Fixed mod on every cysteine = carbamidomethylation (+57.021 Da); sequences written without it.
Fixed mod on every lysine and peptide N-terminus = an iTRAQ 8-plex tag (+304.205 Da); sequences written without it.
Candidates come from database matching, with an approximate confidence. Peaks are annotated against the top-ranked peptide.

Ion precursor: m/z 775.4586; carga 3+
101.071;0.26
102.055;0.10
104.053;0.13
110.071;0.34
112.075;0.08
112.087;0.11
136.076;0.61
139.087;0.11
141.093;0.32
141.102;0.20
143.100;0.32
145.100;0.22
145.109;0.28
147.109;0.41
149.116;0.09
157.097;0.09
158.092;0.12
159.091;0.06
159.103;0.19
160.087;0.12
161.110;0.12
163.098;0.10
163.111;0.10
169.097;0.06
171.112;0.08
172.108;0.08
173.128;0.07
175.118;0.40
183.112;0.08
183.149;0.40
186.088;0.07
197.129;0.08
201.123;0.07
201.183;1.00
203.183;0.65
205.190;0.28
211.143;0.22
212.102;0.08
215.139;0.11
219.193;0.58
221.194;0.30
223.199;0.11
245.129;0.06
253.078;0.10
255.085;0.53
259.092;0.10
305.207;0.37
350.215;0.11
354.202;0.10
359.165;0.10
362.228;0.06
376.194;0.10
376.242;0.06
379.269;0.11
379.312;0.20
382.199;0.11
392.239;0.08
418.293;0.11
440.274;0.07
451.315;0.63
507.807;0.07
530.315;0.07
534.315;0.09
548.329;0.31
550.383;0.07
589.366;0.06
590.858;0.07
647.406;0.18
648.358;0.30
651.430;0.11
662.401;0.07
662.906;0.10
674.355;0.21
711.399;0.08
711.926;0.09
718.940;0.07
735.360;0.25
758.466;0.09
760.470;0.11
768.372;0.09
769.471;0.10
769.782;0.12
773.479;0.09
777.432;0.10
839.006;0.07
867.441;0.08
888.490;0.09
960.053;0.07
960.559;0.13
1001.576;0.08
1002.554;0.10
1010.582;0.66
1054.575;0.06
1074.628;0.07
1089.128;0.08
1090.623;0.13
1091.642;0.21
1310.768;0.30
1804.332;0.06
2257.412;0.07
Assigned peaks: y1 +R (175.12); y4 +SGG (376.19); y7 +GQI (674.36); y9 +TI (888.49); y10 +L (1001.58); y13 +PIV (1310.77); y16 2+ +PLR (839.01); y18 2+ +QN (960.05); b2 +TQ (534.32); b3 +N (648.36); b6 2+ +PLR (507.81); b9 2+ +PIV (662.40); b10 2+ +L (718.94); b11 2+ +T (769.47); y1-NH3 (158.09); y4-NH3 (359.17); b11-H2O 2+ (760.47); precursor-NH3 3+ (769.78); Imm-Q (101.07); Imm-R-NH3 (112.09); b9 2+ iso1 (662.91); y18 2+ iso1 (960.56)
Peptide candidates: {"TQNPLRPIVLTIGQISGGR": "90%"}
Mods: only the fixed ones; Error: -4.4 ppm; Share of listed intensity explained: 18%; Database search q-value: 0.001; From protein: N-acyl-L-amino acid amidohydrolase (MAE_38320, B0JPT0); Precursor neutral mass: 2323.354 Da; Order not fixed by the main ion series: P4-R6, P7-V9, G13-I15, S16-G18

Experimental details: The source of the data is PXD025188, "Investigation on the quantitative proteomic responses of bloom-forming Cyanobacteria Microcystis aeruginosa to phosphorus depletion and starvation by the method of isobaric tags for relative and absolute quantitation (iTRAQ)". The sample originates from Microcystis aeruginosa. Recorded for this sample: strain: FACHB-905; material: cells; medium: BG-11 with varied phosphorus; time: 7 days; mixed conditions: phosphorus 5.4 mg/L (2 replicates), 0.054 mg/L (3 replicates), 0 mg/L (3 replicates); fraction: SCX fraction 10. Digest: trypsin. Instrument: Q Exactive HF, HCD.